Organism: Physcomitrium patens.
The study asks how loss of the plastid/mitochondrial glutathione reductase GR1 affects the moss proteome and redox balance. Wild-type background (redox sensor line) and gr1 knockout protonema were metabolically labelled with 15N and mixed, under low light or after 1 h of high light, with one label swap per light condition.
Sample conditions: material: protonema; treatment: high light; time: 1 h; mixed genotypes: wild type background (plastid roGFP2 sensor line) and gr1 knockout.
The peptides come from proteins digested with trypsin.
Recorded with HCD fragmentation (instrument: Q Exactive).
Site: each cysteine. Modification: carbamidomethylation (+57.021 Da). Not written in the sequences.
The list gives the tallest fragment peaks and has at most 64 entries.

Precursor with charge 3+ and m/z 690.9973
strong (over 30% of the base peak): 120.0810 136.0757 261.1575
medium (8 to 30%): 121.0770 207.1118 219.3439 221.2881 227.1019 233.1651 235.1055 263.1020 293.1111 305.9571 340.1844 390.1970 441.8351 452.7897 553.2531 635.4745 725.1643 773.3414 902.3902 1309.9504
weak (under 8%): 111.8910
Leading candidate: LFTPELASFYEGYYENK
Reliability: 90%
Modified residues: none
Formula: C99H135N19O30
Monoisotopic mass: 2069.9622 Da
Intensity explained: 78%
Cleavages seen: 5 of 16
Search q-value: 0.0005
Residues the ladder does not order: L1-F2, T3-Y10, G12-Y13, E15-K17
Matched peaks: 120.0810 = imm(F), 136.0757 = imm(Y), 207.1118 = int(SF-CO), 227.1019 = int(PE), 233.1651 = a2, 235.1055 = int(SF), 261.1575 = b2, 293.1111 = int(YE), 340.1844 = int(PEL), 390.1970 = y3, 553.2531 = y4, 773.3414 = y6, 902.3902 = y7